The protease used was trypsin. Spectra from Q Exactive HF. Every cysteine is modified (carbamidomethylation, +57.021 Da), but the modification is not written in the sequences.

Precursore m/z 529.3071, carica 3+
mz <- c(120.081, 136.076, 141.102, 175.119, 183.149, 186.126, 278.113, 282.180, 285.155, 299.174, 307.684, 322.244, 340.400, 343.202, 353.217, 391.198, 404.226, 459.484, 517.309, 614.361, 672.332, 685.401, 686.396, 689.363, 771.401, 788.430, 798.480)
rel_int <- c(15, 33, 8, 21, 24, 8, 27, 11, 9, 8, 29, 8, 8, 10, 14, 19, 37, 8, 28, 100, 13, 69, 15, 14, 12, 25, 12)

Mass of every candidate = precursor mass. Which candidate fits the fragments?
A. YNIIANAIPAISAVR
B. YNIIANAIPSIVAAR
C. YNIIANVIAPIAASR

C. Compare the matched b and y ions: 4 for A, 4 for B and 12 for C.

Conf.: 99%
Matched peaks:
175.119 → y1
404.226 → y4
517.309 → y5
614.361 → y6
307.684 → y6(2+)
685.401 → y7
343.202 → y7(2+)
798.480 → y8
278.113 → b2
391.198 → b3
689.363 → b6
788.430 → b7
299.174 → y6-NH3(2+)
672.332 → b6-NH3
771.401 → b7-NH3
282.180 → IAP internal
285.155 → ANV internal
353.217 → APIA internal
136.076 → imm Y